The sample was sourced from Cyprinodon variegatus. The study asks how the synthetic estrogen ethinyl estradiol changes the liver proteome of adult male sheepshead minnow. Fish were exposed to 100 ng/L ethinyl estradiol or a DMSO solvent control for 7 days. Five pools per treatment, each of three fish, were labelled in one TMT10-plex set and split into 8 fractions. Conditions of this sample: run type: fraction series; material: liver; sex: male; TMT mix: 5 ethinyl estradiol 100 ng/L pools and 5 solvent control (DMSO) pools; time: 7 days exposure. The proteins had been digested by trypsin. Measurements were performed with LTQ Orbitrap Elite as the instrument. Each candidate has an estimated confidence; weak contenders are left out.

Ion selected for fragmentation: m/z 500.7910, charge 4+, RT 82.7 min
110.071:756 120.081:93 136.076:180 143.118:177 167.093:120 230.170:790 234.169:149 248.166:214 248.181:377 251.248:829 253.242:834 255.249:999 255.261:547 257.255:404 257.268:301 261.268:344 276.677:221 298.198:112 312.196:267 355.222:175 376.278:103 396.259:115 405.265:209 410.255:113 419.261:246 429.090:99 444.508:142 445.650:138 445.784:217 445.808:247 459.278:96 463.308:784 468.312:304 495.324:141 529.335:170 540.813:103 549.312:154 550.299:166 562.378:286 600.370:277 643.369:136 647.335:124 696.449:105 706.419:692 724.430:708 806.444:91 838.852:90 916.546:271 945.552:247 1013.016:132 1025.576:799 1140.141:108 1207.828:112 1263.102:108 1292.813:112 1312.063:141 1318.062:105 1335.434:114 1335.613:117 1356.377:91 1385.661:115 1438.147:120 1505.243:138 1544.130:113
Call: K[TMT6plex]HGATIMGAVGDAVSK[TMT6plex] (confidence 95%)
Calculated monoisotopic mass: 1999.1290 Da
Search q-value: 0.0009
Source protein: Hemoglobin subunit alpha-A (A0A3Q2D3G2)
Order not shown by the fragments: K1-H2, M7-G8, A9-A13
Labelled peaks:
110.071 756 imm. H
120.081 93 none
136.076 180 none
143.118 177 none
167.093 120 none
230.170 790 cleaved tag
234.169 149 none
248.166 214 b2²⁺
248.181 377 none
251.248 829 none
253.242 834 none
255.249 999 none
255.261 547 none
257.255 404 none
257.268 301 none
261.268 344 none
276.677 221 b3²⁺
298.198 112 none
312.196 267 b4²⁺
355.222 175 none
376.278 103 y1
396.259 115 none
405.265 209 none
410.255 113 b6-H2O²⁺
419.261 246 b6²⁺
429.090 99 none
444.508 142 none
445.650 138 none
445.784 217 none
445.808 247 none
459.278 96 none
463.308 784 y2
468.312 304 none
495.324 141 b2
529.335 170 none
540.813 103 none
549.312 154 none
550.299 166 none
562.378 286 y3
600.370 277 none
643.369 136 none
647.335 124 none
696.449 105 none
706.419 692 b5-H2O
724.430 708 b5
806.444 91 none
838.852 90 none
916.546 271 none
945.552 247 none
1013.016 132 none
1025.576 799 b8
1140.141 108 none
1207.828 112 none
1263.102 108 none
1292.813 112 none
1312.063 141 none
1318.062 105 none
1335.434 114 none
1335.613 117 none
1356.377 91 none
1385.661 115 none
1438.147 120 none
1505.243 138 none
1544.130 113 none